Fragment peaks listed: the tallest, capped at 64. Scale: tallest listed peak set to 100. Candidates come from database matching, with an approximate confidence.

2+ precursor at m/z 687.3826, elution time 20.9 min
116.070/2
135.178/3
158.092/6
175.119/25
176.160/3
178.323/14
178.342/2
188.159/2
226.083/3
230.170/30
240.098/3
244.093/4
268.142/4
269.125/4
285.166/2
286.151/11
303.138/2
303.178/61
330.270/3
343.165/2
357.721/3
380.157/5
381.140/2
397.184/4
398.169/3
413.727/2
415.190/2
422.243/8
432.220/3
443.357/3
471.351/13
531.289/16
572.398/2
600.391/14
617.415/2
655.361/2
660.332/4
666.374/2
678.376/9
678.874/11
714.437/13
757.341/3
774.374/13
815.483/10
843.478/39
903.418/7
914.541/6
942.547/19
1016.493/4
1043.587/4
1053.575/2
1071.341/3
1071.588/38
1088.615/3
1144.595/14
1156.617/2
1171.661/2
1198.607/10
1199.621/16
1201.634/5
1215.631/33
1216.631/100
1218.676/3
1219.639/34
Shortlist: {"K(+229.16)LENEVEQR": 0.60, "(+229.16)-KLENEVEQR": 0.40}
The fragments leave the site open.
Labelled peaks, assuming the first: 175.119 = y1; 303.178 = y2; 432.220 = y3; 531.289 = y4; 660.332 = y5; 774.374 = y6; 903.418 = y7; 1016.493 = y8; 471.351 = b2; 600.391 = b3; 714.437 = b4; 357.721 = b4++; 843.478 = b5; 422.243 = b5++; 942.547 = b6; 1071.588 = b7; 158.092 = y1-NH3; 285.166 = y2-H2O; 286.151 = y2-NH3; 415.190 = y3-NH3; 757.341 = y6-NH3; 413.727 = b5-NH3++; 1053.575 = b7-H2O; 330.270 = a1; 443.357 = a2; 572.398 = a3; 815.483 = a5; 1043.587 = a7; 678.376 = precursor-H2O++; 678.874 = precursor-NH3++; 226.083 = internal EN-H2O; 244.093 = internal EN; 230.170 = intact tag

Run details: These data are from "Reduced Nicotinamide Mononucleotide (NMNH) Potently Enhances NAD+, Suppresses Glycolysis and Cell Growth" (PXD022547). Sample from Homo sapiens. Sample conditions: material: cultured cells. Peptides were produced with trypsin as the protease. MS instrument: Orbitrap Fusion Lumos | fragmentation: HCD.